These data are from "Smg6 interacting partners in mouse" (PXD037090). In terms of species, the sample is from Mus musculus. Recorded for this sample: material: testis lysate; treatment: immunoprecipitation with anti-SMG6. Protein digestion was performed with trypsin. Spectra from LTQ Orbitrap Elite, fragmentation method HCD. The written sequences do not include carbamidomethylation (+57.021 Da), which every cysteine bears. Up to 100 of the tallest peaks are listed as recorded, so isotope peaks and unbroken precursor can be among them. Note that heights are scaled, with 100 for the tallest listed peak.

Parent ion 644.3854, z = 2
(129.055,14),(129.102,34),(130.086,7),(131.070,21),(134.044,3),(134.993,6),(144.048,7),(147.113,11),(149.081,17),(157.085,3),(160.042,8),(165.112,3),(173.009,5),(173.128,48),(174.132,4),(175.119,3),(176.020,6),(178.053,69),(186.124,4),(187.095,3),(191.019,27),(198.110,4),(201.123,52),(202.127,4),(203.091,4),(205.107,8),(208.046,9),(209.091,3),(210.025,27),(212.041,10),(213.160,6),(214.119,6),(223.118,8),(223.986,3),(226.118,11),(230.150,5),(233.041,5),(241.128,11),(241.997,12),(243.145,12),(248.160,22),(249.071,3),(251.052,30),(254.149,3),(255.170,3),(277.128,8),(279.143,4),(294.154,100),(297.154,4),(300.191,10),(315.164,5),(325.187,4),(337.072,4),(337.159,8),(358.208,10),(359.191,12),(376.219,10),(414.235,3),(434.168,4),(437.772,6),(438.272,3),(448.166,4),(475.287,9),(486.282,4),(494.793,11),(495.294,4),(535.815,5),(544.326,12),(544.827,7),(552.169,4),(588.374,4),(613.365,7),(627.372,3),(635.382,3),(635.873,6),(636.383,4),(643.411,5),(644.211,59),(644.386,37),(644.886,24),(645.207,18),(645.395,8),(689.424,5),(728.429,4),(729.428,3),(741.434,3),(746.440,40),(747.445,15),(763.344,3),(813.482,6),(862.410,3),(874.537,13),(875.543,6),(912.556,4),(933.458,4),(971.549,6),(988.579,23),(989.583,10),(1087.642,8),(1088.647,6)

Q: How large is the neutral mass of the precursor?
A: 1286.756 Da, found by subtracting 1.00728 from the m/z and multiplying the difference by 2.

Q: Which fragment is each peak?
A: y1 +K = 147.113, y2 +T = 248.160, y3 +Q = 376.219, y4 +V = 475.287, y5 +L = 588.374, y6 +T = 689.424, y7 +G = 746.440, y8 +K = 874.537, y8²⁺ = 437.772, y9 +N = 988.579, y9²⁺ = 494.793, y10 +V = 1087.642, y10²⁺ = 544.326, b2 +SL = 201.123, b3 +V = 300.191, b4 +N = 414.235, b8 = 813.482, b9 +V = 912.556, y1-H2O = 129.102, y1-NH3 = 130.086, y2-H2O = 230.150, y3-H2O = 358.208, y3-NH3 = 359.191, y7-H2O = 728.429, y9-NH3 = 971.549, y9-NH3²⁺ = 486.282, y10-NH3²⁺ = 535.815, a2 = 173.128, precursor-H2O²⁺ = 635.382, precursor-NH3²⁺ = 635.873, precursor²⁺ = 644.386, a2 iso1 = 174.132, b2 iso1 = 202.127, y8²⁺ iso1 = 438.272, y9²⁺ iso1 = 495.294, y10²⁺ iso1 = 544.827, precursor²⁺ iso1 = 644.886, y7-H2O iso1 = 729.428, y7 iso1 = 747.445, y8 iso1 = 875.543, y9 iso1 = 989.583, y10 iso1 = 1088.647

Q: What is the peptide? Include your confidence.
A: SLVNKGTLVQTK
Certainty: confident, 99%